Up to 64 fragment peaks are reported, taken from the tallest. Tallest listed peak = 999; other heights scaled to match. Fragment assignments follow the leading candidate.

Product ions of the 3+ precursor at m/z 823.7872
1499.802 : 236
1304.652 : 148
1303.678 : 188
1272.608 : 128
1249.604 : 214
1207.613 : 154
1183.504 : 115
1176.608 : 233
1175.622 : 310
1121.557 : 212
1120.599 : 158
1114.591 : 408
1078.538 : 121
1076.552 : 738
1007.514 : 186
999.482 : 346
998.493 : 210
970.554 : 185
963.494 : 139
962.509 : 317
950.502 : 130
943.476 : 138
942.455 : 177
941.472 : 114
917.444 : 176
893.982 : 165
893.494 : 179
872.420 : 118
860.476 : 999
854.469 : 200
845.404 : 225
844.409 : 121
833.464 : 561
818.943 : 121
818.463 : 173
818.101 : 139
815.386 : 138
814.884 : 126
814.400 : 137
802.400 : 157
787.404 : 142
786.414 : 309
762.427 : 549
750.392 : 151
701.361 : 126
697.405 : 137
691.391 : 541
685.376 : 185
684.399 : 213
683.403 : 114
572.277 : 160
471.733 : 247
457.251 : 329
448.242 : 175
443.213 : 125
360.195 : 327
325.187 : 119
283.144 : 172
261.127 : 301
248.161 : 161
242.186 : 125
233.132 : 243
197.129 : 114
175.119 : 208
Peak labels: y1 at 175.12, y6 at 691.39, y7 at 762.43, y8 at 833.46, y9 at 962.51, y10 at 1076.55, y11 at 1175.62, y12 at 1303.68, y14 at 1499.80, y14++ at 750.39, y17++ at 893.49, y21++ at 1114.59, b2 at 242.19, b6 at 684.40, b9 at 970.55, b13++ at 697.41, b15++ at 818.94, b16++ at 854.47, p-NH3+++ at 818.10, internal-PVQ at 325.19, internal-IAEE at 443.21
Candidate peptides:
1. KIAEEIGKTPVQVNEAAGFVVNR (confidence 98%)
Mods: none; Theoretical neutral mass: 2468.3387 Da; Precursor error: +0.4 ppm; Matched intensity: 40%; Bonds covered: 11 of 22; Observed mass: 2468.340 Da; Order not shown by the fragments: K1-I2, A3-I6, G7-T9, P10-V11, G18-N22

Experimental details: The digest was prepared with trypsin.